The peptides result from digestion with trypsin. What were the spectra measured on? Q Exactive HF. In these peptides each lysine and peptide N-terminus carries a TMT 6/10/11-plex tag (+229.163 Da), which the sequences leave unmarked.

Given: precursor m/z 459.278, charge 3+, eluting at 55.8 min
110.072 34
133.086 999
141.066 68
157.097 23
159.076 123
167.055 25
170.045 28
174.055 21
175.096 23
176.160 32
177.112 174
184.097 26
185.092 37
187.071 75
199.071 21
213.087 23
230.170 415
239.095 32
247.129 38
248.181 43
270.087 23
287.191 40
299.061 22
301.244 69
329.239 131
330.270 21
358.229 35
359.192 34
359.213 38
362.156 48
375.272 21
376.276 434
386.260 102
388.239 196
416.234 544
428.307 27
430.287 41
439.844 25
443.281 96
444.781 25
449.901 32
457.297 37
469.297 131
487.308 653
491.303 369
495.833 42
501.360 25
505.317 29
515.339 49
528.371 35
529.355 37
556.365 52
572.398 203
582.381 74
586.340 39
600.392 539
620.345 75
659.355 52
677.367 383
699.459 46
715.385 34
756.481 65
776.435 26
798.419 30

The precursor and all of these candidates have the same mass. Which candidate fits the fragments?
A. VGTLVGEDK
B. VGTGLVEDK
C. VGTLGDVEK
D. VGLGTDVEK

A - VGTLVGEDK. Series b and y, matched ions: 11 for A, 7 for B, 7 for C and 5 for D.

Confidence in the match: high
Explained peaks:
y1 376.276
y2 491.303
y3 620.345
y4 677.367
y5 776.435
b1 329.239
b2 386.260
b3 487.308
b4 600.392
b5 699.459
b6 756.481
y4-H2O 659.355
b3-H2O 469.297
b4-H2O 582.381
a1 301.244
a4 572.398
internal-GT-H2O 141.066
internal-VG 157.097
internal-GT 159.076
internal-GE 187.071
whole tag 230.170